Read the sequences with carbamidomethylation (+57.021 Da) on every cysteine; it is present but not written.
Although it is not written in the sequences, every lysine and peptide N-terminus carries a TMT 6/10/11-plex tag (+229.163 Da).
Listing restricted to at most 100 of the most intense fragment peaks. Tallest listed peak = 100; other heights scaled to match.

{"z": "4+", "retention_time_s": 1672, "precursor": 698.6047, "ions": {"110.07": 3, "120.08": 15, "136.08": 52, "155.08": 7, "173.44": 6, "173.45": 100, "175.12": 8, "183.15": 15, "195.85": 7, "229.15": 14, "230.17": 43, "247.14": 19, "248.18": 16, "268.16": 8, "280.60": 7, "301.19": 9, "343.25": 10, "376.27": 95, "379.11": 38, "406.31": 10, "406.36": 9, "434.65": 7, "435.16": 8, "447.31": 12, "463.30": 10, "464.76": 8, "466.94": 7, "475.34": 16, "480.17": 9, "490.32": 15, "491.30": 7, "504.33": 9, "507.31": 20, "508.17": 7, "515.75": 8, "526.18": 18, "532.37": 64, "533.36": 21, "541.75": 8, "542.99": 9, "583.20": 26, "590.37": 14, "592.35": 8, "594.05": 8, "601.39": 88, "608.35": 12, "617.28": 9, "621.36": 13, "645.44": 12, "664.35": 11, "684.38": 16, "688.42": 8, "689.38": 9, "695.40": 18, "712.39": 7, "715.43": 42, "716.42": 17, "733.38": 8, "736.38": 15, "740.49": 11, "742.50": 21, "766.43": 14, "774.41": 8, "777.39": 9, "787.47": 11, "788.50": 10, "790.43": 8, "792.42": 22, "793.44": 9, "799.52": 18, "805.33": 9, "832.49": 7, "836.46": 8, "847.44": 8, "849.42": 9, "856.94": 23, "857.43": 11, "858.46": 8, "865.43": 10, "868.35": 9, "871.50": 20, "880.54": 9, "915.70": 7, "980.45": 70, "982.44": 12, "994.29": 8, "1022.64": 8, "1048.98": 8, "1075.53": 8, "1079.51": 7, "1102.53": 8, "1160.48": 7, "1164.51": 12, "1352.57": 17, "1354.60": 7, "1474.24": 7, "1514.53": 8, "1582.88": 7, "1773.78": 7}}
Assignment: LFMDEDVETDKDEASTMK
Probability correct: 0.99
Modified residues: only the fixed ones
Molecular formula: C111[13C]12H198N23[15N]3O42S2
Calculated mass: 2790.3912 Da
Intensity explained: 28%
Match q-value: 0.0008
Ion assignments:
- 120.08: F immonium
- 230.17: tag ion
- 343.25: b1
- 376.27: y1
- 490.32: b2
- 507.31: y2
- 608.35: y3
- 621.36: b3
- 684.38: y8^2
- 695.40: y4
- 733.38: y9-NH3^2
- 736.38: b4
- 766.43: y5
- 792.42: y10^2
- 847.44: b5-H2O
- 856.94: y11^2
- 865.43: b5
- 980.45: b6
- 1079.51: b7

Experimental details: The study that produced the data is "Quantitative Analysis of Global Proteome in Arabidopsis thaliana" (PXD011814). Organism of origin: Arabidopsis thaliana. Conditions of this sample: material: seedling. Proteolysis was carried out with trypsin. Fragmentation was carried out by HCD, with Q Exactive as the instrument.